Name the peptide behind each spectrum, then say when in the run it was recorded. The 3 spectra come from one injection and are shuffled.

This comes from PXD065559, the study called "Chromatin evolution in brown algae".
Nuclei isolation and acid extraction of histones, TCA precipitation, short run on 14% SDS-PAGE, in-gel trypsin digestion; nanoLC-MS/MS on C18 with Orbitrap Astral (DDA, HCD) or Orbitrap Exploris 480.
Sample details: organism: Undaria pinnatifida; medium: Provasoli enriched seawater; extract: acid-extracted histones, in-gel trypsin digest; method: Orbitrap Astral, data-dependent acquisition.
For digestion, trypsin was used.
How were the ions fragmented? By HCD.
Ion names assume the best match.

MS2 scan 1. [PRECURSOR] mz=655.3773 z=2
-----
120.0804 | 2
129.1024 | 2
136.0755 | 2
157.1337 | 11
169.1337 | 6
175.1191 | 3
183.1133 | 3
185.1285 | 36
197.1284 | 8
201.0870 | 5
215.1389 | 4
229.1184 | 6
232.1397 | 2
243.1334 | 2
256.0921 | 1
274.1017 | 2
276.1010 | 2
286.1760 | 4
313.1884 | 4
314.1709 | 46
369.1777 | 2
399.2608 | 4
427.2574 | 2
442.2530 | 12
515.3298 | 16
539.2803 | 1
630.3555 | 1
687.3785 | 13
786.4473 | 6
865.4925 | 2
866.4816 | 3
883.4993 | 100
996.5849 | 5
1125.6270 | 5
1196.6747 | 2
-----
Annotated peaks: 175.1191 [y1], 232.1397 [y2], 515.3298 [y5], 630.3555 [y6], 687.3785 [y7], 786.4473 [y8], 883.4993 [y9], 442.2530 [y9++], 996.5849 [y10], 1125.6270 [y11], 185.1285 [b2], 314.1709 [b3], 427.2574 [b4], 865.4925 [y9-H2O], 157.1337 [a2], 286.1760 [a3], 399.2608 [a4], 169.1337 [internal-PV-CO], 197.1284 [internal-PV], 201.0870 [internal-AQ(+0.98)], 215.1389 [internal-Q(+0.98)I-CO], 243.1334 [internal-Q(+0.98)I], 369.1777 [internal-PVGD], 539.2803 [internal-PVGDGL]
Assignment: IAQ(+0.98)IPVGDGLLGR
Confidence: firm
Also possible: -
Recorded at 68.4 min

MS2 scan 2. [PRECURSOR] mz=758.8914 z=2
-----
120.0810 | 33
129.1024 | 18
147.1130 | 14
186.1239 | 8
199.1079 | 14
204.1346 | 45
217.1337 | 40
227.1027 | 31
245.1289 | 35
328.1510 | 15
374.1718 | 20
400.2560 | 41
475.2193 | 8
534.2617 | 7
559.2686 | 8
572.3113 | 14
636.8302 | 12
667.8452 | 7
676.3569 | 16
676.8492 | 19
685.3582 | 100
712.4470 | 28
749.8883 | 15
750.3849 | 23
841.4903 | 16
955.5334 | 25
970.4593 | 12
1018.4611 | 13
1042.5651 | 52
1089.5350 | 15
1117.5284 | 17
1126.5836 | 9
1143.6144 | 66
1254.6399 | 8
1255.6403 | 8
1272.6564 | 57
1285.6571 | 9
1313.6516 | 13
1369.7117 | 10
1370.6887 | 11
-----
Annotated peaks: 147.1130 [y1], 204.1346 [y2], 400.2560 [y4], 712.4470 [y7], 841.4903 [y8], 955.5334 [y9], 1042.5651 [y10], 1143.6144 [y11], 572.3113 [y11++], 1272.6564 [y12], 636.8302 [y12++], 1369.7117 [y13], 685.3582 [y13++], 245.1289 [b2], 374.1718 [b3], 475.2193 [b4], 1018.4611 [b9], 1117.5284 [b10], 559.2686 [b10++], 1313.6516 [b12], 129.1024 [y1-H2O], 186.1239 [y2-H2O], 1126.5836 [y11-NH3], 1254.6399 [y12-H2O], 1255.6403 [y12-NH3], 676.3569 [y13-H2O++], 676.8492 [y13-NH3++], 217.1337 [a2], 1089.5350 [a10], 1285.6571 [a12], 749.8883 [prec-H2O++], 750.3849 [prec-NH3++], 199.1079 [internal-PE-CO], 227.1027 [internal-PE], 328.1510 [internal-PET], 120.0810 [Imm-F]
Assignment: FPETSNEGRVPVGK
Confidence: firm
Also possible: -
Recorded at 44.5 min

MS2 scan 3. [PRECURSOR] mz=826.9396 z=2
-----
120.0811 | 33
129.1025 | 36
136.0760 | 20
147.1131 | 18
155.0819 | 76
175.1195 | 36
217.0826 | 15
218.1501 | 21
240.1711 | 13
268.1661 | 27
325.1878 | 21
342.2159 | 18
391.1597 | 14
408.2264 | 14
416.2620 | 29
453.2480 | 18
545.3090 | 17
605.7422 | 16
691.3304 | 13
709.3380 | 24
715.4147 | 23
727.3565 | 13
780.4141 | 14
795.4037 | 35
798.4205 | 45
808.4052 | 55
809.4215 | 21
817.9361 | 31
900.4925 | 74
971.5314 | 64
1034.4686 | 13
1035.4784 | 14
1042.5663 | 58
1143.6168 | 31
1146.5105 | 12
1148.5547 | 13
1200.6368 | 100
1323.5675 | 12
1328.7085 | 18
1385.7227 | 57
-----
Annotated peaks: 175.1195 [y1], 416.2620 [y4], 545.3090 [y5], 715.4147 [y7], 900.4925 [y9], 971.5314 [y10], 1042.5663 [y11], 1143.6168 [y12], 1200.6368 [y13], 1328.7085 [y14], 1385.7227 [y15], 155.0819 [b2], 268.1661 [b3], 325.1878 [b4], 453.2480 [b5], 342.2159 [y3-NH3], 240.1711 [a3], 817.9361 [prec-H2O++]
Assignment: PGIGQGTAAGQAVEGIAR
Confidence: firm
Also possible: -
Recorded at 47.4 min